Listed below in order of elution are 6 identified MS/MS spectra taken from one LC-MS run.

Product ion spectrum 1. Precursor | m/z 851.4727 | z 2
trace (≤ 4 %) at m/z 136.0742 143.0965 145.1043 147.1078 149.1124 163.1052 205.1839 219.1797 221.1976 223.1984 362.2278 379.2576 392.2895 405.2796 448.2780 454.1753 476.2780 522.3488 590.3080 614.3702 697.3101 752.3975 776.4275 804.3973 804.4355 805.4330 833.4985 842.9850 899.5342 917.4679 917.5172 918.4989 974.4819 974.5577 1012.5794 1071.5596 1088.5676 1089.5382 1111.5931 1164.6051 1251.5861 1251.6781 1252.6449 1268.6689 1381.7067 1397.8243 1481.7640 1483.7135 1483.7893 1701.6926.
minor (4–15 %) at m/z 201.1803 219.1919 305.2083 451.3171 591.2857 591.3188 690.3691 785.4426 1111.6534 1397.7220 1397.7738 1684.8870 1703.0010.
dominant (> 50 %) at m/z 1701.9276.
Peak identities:
- y1, 451.32
- y2, 614.37
- y4, 785.44
- y6, 1012.58
- y7, 1111.65
- b1, 362.23
- b2, 476.28
- b4, 690.37
- b6, 917.52
- b8, 1088.57
- a2, 448.28
- p, 1701.93
- Imm-Y, 136.07
Ranked matches:
- (itraq8)-GNDVNLGNYK(itraq8) - fairly high, 90%
Chemical formula: C60[13C]14H120N20[15N]2O23
Monoisotopic mass: 1700.9307 Da
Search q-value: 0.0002

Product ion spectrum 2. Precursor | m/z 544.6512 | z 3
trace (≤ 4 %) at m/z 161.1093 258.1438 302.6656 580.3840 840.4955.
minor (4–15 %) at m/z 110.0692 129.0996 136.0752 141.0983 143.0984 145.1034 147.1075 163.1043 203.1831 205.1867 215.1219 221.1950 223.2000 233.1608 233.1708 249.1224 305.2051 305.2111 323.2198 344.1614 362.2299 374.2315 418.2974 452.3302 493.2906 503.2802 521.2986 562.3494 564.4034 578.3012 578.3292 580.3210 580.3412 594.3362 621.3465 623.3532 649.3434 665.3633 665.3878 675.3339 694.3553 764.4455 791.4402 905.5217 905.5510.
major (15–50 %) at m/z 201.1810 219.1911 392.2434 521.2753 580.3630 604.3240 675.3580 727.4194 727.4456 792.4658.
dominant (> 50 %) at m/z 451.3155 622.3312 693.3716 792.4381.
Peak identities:
- y1, 451.32
- y2, 580.36
- y3, 727.42
- b1, 392.24
- b3, 622.33
- b4, 693.37
- b5, 792.44
- b6, 905.52
- y2-H2O, 562.35
- b2-H2O, 503.28
- b3-H2O, 604.32
- b4-H2O, 675.36
- a2, 493.29
- a3, 594.34
- a5, 764.45
- cleaved tag, 305.21
Ranked matches:
- (itraq8)-SETAVLFEK(itraq8) - high, 99%
Chemical formula: C60[13C]14H122N16[15N]2O22
Monoisotopic mass: 1630.9391 Da
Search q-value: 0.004

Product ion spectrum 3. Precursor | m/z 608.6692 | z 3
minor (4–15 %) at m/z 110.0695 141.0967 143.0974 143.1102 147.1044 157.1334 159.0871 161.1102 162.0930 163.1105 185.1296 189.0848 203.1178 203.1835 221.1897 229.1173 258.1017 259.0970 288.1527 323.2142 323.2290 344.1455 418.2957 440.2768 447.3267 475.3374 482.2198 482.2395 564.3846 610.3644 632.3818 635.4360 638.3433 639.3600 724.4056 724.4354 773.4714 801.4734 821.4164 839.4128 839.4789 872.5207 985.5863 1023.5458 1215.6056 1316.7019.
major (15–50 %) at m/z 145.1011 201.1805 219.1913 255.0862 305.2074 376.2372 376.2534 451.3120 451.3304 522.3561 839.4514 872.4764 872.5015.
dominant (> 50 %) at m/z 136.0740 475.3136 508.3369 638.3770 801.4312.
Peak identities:
- y1, 451.31
- y2, 508.34
- y4, 724.41
- y5, 839.45
- y7, 1023.55
- b1, 376.25
- b2, 475.31
- b3, 638.38
- b4, 801.43
- b5, 872.48
- b8, 1215.61
- y5-H2O, 821.42
- a2, 447.33
- int. LD, 229.12
- Imm-Y, 136.07
- cleaved tag, 305.21
Ranked matches:
- (itraq8)-AVYYALDDTGK(itraq8) - high, 99%
Chemical formula: C69[13C]14H130N18[15N]2O25
Monoisotopic mass: 1822.9926 Da
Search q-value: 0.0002
Protein's organism: Arachis hypogaea

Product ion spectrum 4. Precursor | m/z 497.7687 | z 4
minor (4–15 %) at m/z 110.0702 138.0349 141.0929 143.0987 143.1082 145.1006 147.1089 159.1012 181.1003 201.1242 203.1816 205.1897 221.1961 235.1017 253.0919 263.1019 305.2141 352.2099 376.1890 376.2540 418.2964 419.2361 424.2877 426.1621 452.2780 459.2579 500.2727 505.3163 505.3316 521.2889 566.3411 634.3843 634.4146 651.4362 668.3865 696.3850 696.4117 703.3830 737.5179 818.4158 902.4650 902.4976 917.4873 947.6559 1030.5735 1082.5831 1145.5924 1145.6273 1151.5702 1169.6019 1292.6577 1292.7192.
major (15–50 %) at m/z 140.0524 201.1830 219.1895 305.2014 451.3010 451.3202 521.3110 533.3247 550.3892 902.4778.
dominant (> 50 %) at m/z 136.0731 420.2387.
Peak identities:
- y1, 451.32
- y2, 566.34
- y3(2+), 352.21
- y4, 818.42
- y5, 917.49
- y5(2+), 459.26
- y6, 1030.57
- y7, 1145.63
- y8, 1292.66
- b1, 420.24
- b2, 533.32
- b3, 696.39
- a2, 505.33
- a3, 668.39
- int. FDL, 376.19
- int. YFD, 426.16
- Imm-H, 110.07
- Imm-Y, 136.07
- cleaved tag, 305.21
Ranked matches:
- (itraq8)-DIYFDLVDHDK(itraq8) - high, 99%
Chemical formula: C77[13C]14H138N20[15N]2O27
Monoisotopic mass: 1987.0512 Da
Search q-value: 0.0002

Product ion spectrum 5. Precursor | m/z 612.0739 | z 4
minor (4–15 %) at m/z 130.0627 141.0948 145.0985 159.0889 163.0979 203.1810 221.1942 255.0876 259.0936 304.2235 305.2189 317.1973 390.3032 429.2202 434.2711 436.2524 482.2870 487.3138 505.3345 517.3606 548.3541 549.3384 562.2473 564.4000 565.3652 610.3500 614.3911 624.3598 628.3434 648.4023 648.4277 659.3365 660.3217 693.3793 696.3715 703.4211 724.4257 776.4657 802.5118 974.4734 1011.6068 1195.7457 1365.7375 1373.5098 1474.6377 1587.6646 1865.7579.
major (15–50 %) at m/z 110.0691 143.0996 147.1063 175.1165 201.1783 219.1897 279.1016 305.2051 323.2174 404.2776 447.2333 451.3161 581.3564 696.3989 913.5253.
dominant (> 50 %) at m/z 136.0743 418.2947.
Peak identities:
- y1, 175.12
- y4, 482.29
- y5, 610.35
- b1, 436.25
- b2, 549.34
- b3, 648.40
- b4, 776.47
- b5, 913.53
- b9(2+), 693.38
- Imm-H, 110.07
Ranked matches:
- (itraq8)-MLVQHVFPEFDSTQGHLR - fairly high, 90%
Chemical formula: C103[13C]7H169N30[15N]O30S
Monoisotopic mass: 2444.2578 Da
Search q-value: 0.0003

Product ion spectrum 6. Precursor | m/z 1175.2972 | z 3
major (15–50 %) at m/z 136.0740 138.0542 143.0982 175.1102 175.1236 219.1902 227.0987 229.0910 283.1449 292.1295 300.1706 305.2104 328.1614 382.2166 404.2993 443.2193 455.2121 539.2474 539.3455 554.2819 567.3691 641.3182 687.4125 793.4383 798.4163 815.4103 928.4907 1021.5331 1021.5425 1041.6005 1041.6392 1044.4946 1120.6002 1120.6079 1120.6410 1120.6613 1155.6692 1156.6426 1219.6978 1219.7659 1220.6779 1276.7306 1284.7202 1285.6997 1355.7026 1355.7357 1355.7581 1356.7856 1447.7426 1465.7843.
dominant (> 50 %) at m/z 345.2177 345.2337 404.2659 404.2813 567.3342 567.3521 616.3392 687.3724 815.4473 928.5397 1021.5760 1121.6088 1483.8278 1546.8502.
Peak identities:
- y3, 345.22
- y6, 616.34
- y7, 687.37
- y8, 815.45
- y10, 1041.60
- y11, 1155.67
- y13, 1355.74
- b1, 404.28
- b2, 567.35
- b4, 793.44
- b6, 1021.54
- b7, 1120.61
- b8, 1219.70
- b9, 1276.73
- b12, 1546.85
- y4-NH3, 443.22
- y8-NH3, 798.42
- y14-H2O, 1465.78
- y15-NH3(2+), 815.41
- a2, 539.35
- int. GGN, 229.09
- int. VGGN, 328.16
- int. PELD, 455.21
- int. PELDV, 554.28
- Imm-Y, 136.07
- cleaved tag, 305.21
Ranked matches:
- (itraq8)-VYPELDVVGGNVVTMYQAENLIQAGVDGLR - high, 99%
Chemical formula: C149[13C]7H251N40[15N]O49S
Monoisotopic mass: 3522.8335 Da
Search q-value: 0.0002

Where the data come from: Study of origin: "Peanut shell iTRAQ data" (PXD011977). The sample was taken from Arachis hypogaea. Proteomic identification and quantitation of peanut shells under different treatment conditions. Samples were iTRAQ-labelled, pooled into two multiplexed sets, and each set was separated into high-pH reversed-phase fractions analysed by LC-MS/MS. Conditions of this sample: run type: fraction series; material: shell; extract: high-pH reversed-phase peptide fraction; itraq channels: mixed treatment conditions. Digestion was done with trypsin. The instrument was TripleTOF 5600.